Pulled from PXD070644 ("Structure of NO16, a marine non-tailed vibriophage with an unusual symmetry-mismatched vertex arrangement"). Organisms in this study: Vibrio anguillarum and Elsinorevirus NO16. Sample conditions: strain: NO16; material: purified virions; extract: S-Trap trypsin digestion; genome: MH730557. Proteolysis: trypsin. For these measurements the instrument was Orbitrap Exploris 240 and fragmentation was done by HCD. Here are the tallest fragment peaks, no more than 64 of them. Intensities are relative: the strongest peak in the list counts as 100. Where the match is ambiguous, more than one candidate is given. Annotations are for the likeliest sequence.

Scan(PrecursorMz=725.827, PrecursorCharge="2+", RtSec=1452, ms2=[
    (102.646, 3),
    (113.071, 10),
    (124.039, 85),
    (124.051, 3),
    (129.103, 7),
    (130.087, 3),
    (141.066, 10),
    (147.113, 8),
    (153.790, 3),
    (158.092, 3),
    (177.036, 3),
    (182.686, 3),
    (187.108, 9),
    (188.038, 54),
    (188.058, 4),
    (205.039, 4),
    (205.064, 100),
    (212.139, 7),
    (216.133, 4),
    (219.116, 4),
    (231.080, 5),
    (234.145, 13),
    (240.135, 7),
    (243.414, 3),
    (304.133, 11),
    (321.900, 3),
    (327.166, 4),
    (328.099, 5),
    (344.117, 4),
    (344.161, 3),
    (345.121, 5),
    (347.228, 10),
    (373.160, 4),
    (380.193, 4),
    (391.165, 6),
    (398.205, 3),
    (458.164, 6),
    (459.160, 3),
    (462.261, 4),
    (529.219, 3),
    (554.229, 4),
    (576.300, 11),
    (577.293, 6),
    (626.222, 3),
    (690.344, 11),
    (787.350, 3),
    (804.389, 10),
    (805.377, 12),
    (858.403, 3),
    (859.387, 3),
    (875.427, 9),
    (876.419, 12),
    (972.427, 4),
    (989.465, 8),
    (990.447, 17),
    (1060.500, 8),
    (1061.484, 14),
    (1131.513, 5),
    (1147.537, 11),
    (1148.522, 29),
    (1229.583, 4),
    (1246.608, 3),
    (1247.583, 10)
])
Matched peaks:
147.113,y1
234.145,y2
347.228,y3
462.261,y4
576.300,y5
690.344,y6
804.389,y7
875.427,y8
989.465,y9
1060.500,y10
1147.537,y11
1246.608,y12
205.064,b2
304.133,b3
391.165,b4
129.103,y1-H2O
130.087,y1-NH3
216.133,y2-H2O
787.350,y7-NH3
858.403,y8-NH3
972.427,y9-NH3
1229.583,y12-NH3
141.066,b2-CH4SO
240.135,b3-CH4SO
327.166,b4-CH4SO
373.160,b4-H2O
398.205,b5-CH4SO
458.164,int(NNND)
Likeliest peptide: GM[Oxidation]VSANANNNDLSK (probable)
Theoretical neutral mass: 1449.6518 Da
Cleavages seen: 12 of 13
Neutral mass: 1449.639 Da
Stretches of unproven order: G1-M2